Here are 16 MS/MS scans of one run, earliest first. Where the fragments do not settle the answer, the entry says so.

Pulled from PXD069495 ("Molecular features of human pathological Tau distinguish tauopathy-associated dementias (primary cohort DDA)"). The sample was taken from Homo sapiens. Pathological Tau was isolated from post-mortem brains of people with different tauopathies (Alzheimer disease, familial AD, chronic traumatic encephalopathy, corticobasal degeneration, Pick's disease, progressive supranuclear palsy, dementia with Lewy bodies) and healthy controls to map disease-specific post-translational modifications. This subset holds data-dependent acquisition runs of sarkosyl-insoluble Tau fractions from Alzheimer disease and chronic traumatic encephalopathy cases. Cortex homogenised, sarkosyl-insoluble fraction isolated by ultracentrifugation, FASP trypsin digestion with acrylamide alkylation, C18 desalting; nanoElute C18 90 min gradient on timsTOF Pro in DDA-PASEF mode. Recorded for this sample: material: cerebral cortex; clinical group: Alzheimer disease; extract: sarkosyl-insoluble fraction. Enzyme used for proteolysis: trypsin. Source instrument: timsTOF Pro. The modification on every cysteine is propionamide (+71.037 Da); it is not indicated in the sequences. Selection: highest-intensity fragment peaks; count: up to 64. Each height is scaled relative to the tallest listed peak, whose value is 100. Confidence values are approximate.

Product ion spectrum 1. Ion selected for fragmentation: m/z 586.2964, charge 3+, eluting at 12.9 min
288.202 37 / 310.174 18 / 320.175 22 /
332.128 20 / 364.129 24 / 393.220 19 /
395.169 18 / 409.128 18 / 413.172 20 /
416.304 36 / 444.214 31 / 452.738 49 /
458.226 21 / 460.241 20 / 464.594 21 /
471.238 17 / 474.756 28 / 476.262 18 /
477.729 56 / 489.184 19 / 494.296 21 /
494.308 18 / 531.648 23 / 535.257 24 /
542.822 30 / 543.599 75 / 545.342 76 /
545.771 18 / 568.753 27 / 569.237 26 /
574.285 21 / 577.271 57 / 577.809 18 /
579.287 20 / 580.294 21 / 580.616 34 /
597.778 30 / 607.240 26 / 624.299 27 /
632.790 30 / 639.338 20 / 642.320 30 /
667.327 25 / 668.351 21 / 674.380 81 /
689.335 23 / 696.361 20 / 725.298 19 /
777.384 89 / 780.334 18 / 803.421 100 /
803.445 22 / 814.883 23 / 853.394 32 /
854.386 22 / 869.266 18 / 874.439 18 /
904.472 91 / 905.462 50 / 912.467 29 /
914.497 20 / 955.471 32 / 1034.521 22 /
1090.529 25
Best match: KHNLCGETEEEKIR, 0.99
Intensity explained: 39%
Bond coverage: 9 of 13
Interpreted peaks: y6 = 803.421, y7 = 904.472, y5 = 674.380, y4 = 545.342, b8++ = 477.729, y7++ = 452.738, y2 = 288.202, prec-NH3+++ = 580.616, b7 = 853.394, y10++ = 632.790, y9 = 1090.529, b5 = 667.327, y11++ = 689.335, y13++ = 814.883, prec-H2O+++ = 580.294, a5 = 639.338, ETEE internal = 489.184, b4-NH3 = 476.262, y9++ = 545.771

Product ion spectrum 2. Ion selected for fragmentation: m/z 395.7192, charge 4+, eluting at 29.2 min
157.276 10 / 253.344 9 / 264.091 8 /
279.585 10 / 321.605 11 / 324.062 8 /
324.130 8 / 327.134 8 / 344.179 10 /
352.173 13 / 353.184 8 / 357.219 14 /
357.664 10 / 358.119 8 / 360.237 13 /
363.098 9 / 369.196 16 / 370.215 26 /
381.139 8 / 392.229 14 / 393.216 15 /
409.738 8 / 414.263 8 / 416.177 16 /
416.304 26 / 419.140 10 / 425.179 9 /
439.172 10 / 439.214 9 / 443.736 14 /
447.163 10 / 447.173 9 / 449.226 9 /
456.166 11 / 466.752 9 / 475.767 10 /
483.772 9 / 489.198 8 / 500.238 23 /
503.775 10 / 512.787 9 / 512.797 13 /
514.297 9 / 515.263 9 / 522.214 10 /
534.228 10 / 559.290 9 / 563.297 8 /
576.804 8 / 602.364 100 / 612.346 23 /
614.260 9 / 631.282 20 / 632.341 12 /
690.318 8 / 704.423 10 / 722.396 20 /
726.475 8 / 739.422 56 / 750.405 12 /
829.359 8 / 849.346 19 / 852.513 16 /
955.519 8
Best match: QLVSEGNIHADKIR, 0.90
Intensity explained: 33%
Bond coverage: 6 of 13
Species: Homo sapiens
Interpreted peaks: y5 = 602.364, y6 = 739.422, y3 = 416.304, y6++ = 370.215, y6-NH3 = 722.396, y7 = 852.513, y9-NH3++ = 503.775, y4-NH3 = 514.297, y8++ = 483.772, y10++ = 576.804, HAD internal = 324.130

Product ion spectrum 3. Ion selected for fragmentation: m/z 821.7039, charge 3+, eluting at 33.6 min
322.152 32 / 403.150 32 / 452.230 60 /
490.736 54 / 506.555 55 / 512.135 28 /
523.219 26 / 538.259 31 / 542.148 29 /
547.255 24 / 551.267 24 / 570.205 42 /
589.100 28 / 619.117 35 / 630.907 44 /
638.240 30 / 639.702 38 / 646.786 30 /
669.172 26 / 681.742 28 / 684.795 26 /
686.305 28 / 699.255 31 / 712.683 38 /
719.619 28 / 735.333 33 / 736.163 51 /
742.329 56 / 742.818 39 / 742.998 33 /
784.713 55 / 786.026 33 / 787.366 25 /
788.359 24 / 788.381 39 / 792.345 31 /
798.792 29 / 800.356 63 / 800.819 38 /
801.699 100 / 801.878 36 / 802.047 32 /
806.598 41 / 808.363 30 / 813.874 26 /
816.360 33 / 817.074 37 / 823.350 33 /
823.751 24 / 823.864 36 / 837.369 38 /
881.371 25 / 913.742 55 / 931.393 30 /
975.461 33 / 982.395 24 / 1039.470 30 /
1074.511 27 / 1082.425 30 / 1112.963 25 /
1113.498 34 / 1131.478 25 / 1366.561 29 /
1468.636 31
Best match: THM[+15.9949]HDLKDVTCDVHYENYR, 0.90
Intensity explained: 18%
Bond coverage: 8 of 18
Species: Homo sapiens
Interpreted peaks: y3 = 452.230, b12++ = 742.329, y7++ = 490.736, y11++ = 735.333, b3-CH4SO = 322.152, b9-H2O++ = 538.259, y16++ = 1039.470, b5 = 638.240, b4 = 523.219, b11++ = 684.795, b9++ = 547.255

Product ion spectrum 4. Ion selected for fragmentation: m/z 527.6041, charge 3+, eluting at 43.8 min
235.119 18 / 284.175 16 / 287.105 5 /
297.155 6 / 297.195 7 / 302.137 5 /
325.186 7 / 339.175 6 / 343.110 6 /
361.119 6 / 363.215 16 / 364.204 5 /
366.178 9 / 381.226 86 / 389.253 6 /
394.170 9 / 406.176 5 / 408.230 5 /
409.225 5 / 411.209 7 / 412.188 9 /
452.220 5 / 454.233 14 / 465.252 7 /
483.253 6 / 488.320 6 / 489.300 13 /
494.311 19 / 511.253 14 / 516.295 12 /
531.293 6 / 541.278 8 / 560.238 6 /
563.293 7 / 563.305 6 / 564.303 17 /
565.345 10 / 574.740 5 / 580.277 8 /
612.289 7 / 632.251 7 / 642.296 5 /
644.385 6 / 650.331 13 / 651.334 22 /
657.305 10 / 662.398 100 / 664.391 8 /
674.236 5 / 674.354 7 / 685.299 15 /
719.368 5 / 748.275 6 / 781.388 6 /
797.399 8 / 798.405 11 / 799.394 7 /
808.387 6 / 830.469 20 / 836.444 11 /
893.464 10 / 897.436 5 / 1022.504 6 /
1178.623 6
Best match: FSPAGVEGCPALPHK, 0.99
Intensity explained: 47%
Bond coverage: 8 of 14
Species: Homo sapiens
Interpreted peaks: y6 = 662.398, y3 = 381.226, y4 = 494.311, y3-H2O = 363.215, y2 = 284.175, PAGVEG internal = 511.253, PAGVE internal = 454.233, PALPH internal = 516.295, y7 = 836.444, y5 = 565.345, y8 = 893.464, b6-H2O = 541.278, PAGV internal = 325.186, EGC internal = 361.119, y9 = 1022.504, y3-NH3 = 364.204

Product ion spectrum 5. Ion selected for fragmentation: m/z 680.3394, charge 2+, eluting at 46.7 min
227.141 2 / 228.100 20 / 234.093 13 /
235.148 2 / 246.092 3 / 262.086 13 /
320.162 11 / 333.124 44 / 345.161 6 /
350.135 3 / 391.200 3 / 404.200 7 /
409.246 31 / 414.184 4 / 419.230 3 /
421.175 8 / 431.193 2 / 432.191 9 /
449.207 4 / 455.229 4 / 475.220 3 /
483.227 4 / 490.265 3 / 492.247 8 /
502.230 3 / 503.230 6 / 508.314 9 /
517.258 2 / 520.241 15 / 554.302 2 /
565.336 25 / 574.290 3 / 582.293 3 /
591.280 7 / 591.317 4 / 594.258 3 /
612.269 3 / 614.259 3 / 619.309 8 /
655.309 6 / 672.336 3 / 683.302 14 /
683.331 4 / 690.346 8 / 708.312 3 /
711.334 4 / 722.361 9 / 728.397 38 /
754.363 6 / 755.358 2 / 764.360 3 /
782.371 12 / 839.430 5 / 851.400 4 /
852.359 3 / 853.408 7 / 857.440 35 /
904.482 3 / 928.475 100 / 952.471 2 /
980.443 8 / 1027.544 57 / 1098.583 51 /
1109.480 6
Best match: SCAVAEYGVYVK, 0.99
Intensity explained: 71%
Bond coverage: 8 of 11
Interpreted peaks: y8 = 928.475, y9 = 1027.544, y10 = 1098.583, b3 = 333.124, y6 = 728.397, y7 = 857.440, y3 = 409.246, y5 = 565.336, b2 = 262.086, a2 = 234.093, YGV internal = 320.162, b4 = 432.191, y4 = 508.314, AEYG internal = 421.175, a4 = 404.200, b5 = 503.230, CAV internal = 345.161, y7-H2O = 839.430, EYGV internal = 449.207, b4-H2O = 414.184, YGVY internal = 483.227, EYG internal = 350.135, GVYV internal = 419.230, b6-H2O = 614.259, b8 = 852.359, CA internal = 246.092

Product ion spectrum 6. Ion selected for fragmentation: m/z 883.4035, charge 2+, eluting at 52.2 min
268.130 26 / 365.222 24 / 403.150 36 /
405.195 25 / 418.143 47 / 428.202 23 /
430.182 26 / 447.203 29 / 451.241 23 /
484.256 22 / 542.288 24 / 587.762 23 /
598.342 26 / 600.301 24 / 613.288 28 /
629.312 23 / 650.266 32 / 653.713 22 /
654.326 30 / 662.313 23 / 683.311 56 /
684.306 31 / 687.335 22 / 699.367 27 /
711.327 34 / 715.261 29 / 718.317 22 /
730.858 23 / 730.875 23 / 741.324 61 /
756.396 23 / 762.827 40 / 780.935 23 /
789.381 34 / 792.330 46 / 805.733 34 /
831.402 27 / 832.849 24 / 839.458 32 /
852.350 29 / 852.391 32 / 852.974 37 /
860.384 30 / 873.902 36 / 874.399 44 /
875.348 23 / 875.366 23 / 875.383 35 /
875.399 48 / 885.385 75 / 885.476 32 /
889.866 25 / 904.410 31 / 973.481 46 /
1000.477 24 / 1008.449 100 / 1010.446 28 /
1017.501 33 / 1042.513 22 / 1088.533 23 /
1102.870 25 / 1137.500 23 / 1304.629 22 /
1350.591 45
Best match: QLCVNEPFEETEEK, 0.90
Intensity explained: 19%
Bond coverage: 5 of 13
Species: Homo sapiens
Interpreted peaks: y8 = 1008.449, b6-NH3 = 741.324, y11 = 1350.591, prec-H2O++ = 874.399, y12++ = 762.827, y7-H2O++ = 447.203, y3 = 405.195, y9 = 1137.500, b5 = 629.312

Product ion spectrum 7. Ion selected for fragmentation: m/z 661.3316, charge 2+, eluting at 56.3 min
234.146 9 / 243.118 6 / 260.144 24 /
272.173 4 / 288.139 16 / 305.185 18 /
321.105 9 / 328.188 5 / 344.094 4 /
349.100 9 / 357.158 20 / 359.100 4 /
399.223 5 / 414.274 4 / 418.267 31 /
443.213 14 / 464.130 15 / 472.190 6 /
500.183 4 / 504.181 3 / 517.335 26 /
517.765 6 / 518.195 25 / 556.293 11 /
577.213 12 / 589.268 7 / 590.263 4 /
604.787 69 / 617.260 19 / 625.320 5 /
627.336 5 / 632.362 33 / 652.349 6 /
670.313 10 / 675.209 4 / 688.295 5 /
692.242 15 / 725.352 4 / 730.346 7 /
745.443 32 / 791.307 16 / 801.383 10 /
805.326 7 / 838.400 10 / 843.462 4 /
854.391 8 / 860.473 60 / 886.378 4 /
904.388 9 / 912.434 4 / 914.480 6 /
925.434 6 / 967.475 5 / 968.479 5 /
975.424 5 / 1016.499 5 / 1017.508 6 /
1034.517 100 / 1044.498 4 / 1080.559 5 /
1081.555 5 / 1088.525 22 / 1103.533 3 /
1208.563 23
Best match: ICCDLDVLASK, 0.99
Intensity explained: 70%
Bond coverage: 9 of 10
Species: Homo sapiens
Interpreted peaks: y9 = 1034.517, y10++ = 604.787, y8 = 860.473, y6 = 632.362, y7 = 745.443, y4 = 418.267, y5 = 517.335, CDLD internal = 518.195, a2 = 260.144, y10 = 1208.563, b9 = 1088.525, y3 = 305.185, b2 = 288.139, CCD internal = 464.130, DLDV internal = 443.213, b4 = 577.213, CC-CO internal = 321.105, b7 = 904.388, y2 = 234.146, CC internal = 349.100, b6 = 805.326, y9-NH3 = 1017.508, y9++ = 517.765, LDV internal = 328.188, y9-H2O = 1016.499, DVLA internal = 399.223, b7-H2O = 886.378

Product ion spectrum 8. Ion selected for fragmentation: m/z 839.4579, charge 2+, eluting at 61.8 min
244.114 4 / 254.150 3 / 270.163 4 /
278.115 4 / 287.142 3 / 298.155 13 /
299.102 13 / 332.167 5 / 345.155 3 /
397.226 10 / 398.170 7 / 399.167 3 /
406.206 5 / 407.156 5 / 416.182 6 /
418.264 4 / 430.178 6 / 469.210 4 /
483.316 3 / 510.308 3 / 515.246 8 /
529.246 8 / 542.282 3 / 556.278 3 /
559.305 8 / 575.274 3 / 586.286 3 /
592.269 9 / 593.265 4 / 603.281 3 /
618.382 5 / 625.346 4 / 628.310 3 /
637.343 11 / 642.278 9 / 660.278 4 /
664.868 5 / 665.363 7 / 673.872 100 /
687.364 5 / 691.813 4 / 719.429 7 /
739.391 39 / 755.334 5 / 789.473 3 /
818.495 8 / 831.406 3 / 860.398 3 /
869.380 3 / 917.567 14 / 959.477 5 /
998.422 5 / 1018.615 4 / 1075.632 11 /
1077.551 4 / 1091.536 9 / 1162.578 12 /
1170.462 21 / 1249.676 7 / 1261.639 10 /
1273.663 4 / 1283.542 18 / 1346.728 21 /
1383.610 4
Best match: TVMPCGTVVTTVTAVK, 0.99
Intensity explained: 52%
Bond coverage: 10 of 15
Species: Homo sapiens
Interpreted peaks: y13++ = 673.872, y14++ = 739.391, y13 = 1346.728, y9 = 917.567, y11 = 1075.632, b6-H2O = 642.278, y8 = 818.495, PCGTV internal = 529.246, y13-NH3++ = 665.363, y12 = 1249.676, y7 = 719.429, PCGT internal = 430.178, b9 = 959.477, y13-H2O++ = 664.868, y6 = 618.382, b3 = 332.167, y10 = 1018.615, y4 = 418.264, b6 = 660.278, y12++ = 625.346, PCGTVV internal = 628.310, b8 = 860.398
Probably mixed in: NDSVVAGGGAIEMELSK/2 at m/z 838.92, with b5 = 515.246, b6 = 586.286, y11 = 1091.536, y12 = 1162.578, y13 = 1261.639

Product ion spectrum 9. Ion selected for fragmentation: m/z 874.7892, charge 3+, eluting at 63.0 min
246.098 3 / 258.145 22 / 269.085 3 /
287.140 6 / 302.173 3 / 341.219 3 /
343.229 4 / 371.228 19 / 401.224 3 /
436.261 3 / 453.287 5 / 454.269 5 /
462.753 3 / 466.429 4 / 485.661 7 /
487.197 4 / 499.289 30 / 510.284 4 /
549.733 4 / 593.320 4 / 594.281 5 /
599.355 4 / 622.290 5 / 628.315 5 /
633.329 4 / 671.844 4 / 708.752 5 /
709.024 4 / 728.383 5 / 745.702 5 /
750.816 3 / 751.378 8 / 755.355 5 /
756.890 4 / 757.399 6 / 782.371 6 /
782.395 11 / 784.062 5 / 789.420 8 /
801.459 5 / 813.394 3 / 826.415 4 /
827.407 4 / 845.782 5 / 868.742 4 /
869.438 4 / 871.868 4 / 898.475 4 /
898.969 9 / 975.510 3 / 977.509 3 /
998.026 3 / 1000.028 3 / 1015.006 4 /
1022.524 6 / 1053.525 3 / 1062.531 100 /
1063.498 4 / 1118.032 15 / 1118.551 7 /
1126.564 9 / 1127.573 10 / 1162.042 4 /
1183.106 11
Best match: SAVLQPGCPSVGIPHSGYVNAQLEK, 0.90
Intensity explained: 52%
Bond coverage: 9 of 24
Species: Homo sapiens
Interpreted peaks: y20++ = 1062.531, b5 = 499.289, b3 = 258.145, b4 = 371.228, y21-NH3++ = 1118.032, y22++ = 1183.106, y21++ = 1126.564, y7 = 801.459, PSVGI internal = 454.269, y13++ = 728.383, y14++ = 756.890, y17++ = 898.475, b8 = 827.407, y12++ = 671.844, VLQ internal = 341.219, y7++ = 401.224, b21++ = 1053.525

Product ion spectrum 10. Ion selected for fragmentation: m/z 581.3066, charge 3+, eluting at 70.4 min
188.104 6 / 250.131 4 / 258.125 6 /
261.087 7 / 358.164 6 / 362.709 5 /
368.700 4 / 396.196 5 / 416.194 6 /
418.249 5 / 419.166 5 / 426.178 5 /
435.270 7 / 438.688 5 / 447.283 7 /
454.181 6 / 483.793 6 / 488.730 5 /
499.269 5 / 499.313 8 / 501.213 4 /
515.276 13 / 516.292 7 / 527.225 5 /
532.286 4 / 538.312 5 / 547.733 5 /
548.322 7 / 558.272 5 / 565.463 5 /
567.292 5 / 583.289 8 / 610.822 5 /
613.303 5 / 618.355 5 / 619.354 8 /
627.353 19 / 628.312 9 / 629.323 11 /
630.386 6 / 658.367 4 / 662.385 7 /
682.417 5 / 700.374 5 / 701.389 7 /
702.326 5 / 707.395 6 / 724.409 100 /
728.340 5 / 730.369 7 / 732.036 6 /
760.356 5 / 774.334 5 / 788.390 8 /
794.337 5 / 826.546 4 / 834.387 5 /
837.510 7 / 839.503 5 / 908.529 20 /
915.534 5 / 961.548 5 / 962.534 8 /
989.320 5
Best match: NYLAEGWALPITHTR, 0.90
Intensity explained: 35%
Bond coverage: 4 of 14
Species: Homo sapiens
Interpreted peaks: y6 = 724.409, y8 = 908.529, y5 = 627.353, b2-NH3 = 261.087, y7 = 837.510, y6-NH3 = 707.395, y6++ = 362.709, b7 = 834.387, y3-NH3 = 396.196

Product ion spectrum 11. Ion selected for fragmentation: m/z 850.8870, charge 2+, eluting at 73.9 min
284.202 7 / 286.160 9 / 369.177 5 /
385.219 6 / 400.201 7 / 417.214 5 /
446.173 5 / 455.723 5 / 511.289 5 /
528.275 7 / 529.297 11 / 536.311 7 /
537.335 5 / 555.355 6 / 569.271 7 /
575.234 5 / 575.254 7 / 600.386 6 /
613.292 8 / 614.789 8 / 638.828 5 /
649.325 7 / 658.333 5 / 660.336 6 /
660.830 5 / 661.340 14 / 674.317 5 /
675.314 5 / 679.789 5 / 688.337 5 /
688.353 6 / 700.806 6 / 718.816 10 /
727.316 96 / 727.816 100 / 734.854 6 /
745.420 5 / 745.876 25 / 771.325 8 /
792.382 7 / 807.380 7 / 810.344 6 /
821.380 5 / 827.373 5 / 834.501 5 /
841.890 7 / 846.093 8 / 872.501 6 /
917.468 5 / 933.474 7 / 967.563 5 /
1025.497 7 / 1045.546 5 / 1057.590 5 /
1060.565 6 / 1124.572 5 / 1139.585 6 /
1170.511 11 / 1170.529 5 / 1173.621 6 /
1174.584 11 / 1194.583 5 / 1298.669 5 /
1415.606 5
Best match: VWNMDTFM[+15.9949]PVGEMK, 0.80; else VWNMDTFMPVGEM[+15.9949]K, 0.10
Species: Homo sapiens
Interpreted peaks under the best match: y10 = 1170.511, b2 = 286.160, prec-H2O++ = 841.890, b3 = 400.201, y7 = 807.380, y6 = 660.336, y12 = 1415.606

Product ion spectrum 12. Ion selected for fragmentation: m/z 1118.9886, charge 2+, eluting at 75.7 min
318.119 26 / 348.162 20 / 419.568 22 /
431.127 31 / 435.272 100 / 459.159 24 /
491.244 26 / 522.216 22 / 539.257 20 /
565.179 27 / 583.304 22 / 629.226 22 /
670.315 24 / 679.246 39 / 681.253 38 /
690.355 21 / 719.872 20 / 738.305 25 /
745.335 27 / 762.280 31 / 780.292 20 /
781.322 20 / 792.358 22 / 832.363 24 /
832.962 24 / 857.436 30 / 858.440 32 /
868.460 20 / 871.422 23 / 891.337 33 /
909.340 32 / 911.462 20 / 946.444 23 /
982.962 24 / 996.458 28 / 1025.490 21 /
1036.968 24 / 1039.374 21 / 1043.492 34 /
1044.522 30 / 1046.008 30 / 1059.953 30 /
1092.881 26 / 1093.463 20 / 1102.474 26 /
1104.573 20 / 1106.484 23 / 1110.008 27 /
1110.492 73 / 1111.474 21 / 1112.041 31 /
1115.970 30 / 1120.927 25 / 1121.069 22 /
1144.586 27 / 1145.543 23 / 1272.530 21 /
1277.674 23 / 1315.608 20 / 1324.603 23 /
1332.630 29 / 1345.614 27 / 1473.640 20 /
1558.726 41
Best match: DMGEM[+15.9949]VTQGQTDAQYMFLR, 0.45; else DM[+15.9949]GEMVTQGQTDAQYMFLR, 0.45
Species: Homo sapiens
Interpreted peaks under the best match: y3 = 435.272, y13 = 1558.726, b6 = 679.246, y8 = 1043.492, b8-NH3 = 891.337, y6 M+1 = 858.440, b7-H2O = 762.280, y6 = 857.436, y8-H2O = 1025.490, M[+15.9949]VT internal = 348.162, b7 = 780.292

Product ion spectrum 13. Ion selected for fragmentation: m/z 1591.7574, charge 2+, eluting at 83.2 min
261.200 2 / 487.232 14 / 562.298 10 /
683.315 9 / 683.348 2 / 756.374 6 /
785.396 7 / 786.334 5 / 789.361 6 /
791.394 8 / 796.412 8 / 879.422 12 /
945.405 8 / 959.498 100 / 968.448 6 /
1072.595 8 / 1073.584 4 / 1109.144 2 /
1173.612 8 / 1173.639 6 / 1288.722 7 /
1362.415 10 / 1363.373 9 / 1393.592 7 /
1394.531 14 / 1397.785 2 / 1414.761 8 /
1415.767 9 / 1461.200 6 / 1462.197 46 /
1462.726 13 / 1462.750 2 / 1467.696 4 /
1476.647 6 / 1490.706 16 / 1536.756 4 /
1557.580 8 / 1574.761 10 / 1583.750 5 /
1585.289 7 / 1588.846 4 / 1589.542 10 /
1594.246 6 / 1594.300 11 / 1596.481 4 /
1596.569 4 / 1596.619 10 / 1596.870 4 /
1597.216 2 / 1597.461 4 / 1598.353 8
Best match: NFPPSQDASGDLYTTSSQLTLPATQCLAGK, 0.90
Intensity explained: 38%
Bond coverage: 9 of 29
Species: Homo sapiens
Interpreted peaks: y9 = 959.498, QCLA internal = 487.232, y5 = 562.298, y13 M+1 = 1415.767, y10 = 1072.595, y13 = 1414.761, y7 = 791.394, y11 = 1173.639, b14-NH3 = 1476.647, y28++ = 1461.200, b7 = 786.334, y15 = 1588.846

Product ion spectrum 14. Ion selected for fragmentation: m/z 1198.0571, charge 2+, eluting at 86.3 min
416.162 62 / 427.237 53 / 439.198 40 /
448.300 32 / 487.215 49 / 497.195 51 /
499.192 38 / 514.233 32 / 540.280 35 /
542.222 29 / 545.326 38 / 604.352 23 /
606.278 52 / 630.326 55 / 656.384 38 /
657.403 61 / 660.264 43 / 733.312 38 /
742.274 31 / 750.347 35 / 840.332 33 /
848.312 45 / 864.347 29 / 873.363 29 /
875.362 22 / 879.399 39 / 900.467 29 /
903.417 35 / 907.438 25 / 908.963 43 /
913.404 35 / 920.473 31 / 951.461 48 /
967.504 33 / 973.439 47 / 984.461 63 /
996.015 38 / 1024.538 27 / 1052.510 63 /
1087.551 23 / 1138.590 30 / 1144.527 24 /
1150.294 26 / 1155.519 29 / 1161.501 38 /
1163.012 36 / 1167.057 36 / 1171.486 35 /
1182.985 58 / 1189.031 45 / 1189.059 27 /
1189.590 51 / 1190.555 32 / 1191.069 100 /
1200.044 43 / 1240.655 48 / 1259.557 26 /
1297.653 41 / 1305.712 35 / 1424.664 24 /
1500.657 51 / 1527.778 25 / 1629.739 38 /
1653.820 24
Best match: YEFGACTGSLASLEQYSEQLK, 0.60
Interpreted peaks: b4 = 497.195, b14 = 1500.657, y6-NH3 = 750.347, b11 = 1171.486, b6 = 742.274, prec-H2O++ = 1189.059, y15 = 1653.820

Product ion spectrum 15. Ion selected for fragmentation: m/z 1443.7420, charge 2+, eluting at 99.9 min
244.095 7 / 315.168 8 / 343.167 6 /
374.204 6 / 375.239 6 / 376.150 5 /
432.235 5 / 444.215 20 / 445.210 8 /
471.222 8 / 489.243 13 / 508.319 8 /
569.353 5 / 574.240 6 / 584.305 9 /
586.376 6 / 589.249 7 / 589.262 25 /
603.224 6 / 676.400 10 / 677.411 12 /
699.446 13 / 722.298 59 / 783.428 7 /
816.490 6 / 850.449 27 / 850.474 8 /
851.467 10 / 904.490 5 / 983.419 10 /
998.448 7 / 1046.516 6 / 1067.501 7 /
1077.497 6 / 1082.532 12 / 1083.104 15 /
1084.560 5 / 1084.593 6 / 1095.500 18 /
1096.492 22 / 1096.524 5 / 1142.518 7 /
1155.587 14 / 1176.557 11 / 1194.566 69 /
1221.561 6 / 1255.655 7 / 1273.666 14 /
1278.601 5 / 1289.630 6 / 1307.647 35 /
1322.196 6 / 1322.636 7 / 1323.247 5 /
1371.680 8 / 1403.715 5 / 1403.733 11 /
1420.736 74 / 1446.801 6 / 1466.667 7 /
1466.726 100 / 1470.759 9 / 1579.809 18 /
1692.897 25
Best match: NEVTYDPYLVLIPDVAAYCPAYVVK, 0.99
Intensity explained: 68%
Bond coverage: 13 of 24
Species: Homo sapiens
Interpreted peaks: y13 = 1466.726, b12 = 1420.736, b10 = 1194.566, b6 = 722.298, b11 = 1307.647, y7 = 850.449, y15 = 1692.897, b5-H2O = 589.262, b4 = 444.215, y14 = 1579.809, b9 = 1095.500, y19++ = 1083.104, y10 = 1155.587, PYLVLI internal = 699.446, b10-H2O = 1176.557, y6 = 676.400, y4 = 508.319, a3 = 315.168, b2 = 244.095, a9 = 1067.501, b11-H2O = 1289.630, y23++ = 1322.196, b3 = 343.167, b9-H2O = 1077.497, PYL internal = 374.204, YDP internal = 376.150, b12-NH3 = 1403.715, y9 = 1084.560

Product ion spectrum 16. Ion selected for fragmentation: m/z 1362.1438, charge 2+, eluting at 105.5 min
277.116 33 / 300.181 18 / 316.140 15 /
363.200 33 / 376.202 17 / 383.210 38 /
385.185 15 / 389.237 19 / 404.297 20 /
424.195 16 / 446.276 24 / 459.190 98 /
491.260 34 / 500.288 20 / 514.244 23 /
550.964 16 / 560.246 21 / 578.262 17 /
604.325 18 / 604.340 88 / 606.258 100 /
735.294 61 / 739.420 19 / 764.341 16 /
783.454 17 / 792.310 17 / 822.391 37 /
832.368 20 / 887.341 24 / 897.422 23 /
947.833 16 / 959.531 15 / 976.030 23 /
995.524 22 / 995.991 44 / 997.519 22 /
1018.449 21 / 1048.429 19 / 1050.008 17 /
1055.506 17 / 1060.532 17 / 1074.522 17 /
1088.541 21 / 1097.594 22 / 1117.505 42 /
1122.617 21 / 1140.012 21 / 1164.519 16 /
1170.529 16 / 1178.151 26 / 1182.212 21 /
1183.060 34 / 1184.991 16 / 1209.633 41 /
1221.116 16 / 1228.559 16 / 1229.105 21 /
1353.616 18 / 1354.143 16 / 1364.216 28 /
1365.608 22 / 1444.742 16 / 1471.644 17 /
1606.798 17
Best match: [-17.0265]-QAEFFEPWVYSFSYELILQSTR, 0.90
Intensity explained: 37%
Bond coverage: 10 of 21
Species: Homo sapiens
Interpreted peaks: b5 = 606.258, b4 = 459.190, y5 = 604.340, b6 = 735.294, b9 = 1117.505, y10 = 1209.633, PWV internal = 383.210, y4 = 491.260, y3 = 363.200, b8 = 1018.449, y9 = 1122.617, y13 = 1606.798, a5 = 578.262